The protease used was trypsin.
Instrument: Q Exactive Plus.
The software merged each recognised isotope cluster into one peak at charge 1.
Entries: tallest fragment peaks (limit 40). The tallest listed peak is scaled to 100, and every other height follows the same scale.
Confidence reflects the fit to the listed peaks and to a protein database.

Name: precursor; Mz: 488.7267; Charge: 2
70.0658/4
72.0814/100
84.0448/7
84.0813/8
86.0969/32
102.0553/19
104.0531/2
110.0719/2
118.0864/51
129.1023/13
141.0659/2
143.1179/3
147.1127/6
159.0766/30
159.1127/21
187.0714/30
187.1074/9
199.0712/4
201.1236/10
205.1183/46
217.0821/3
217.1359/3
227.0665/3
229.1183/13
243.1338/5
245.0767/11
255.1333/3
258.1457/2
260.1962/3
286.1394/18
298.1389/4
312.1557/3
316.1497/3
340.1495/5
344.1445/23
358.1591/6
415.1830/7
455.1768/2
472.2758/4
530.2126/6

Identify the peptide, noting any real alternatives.
DAVEDLESV - 99%

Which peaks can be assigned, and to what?
- imm(V), 72.0814
- y(1), 118.0864
- y(2), 205.1183
- imm(L/I), 86.0969
- a(2), 159.0766
- b(2), 187.0714
- int. VED, 344.1445
- imm(E), 102.0553
- b(3), 286.1394
- int. VE, 229.1183
- int. ED, 245.0767
- int. VE-CO, 201.1236
- y(2)-H2O, 187.1074
- b(4), 415.1830
- imm(E-H2O), 84.0448
- int. EDL, 358.1591
- b(5), 530.2126
- int. LE, 243.1338
- int. EDL-H2O, 340.1495
- int. ES-H2O, 199.0712
- y(3)-H2O, 316.1497
- int. ES, 217.0821
- int. ED-H2O, 227.0665
- a(3), 258.1457

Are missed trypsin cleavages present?
No missed cleavages.

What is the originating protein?
Dermcidin (DCD, P81605), residues 86 to 94.

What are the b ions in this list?
b2, b3, b4 and b5.

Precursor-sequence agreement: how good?
The theoretical m/z is 488.7271, which gives an error of -0.8 ppm.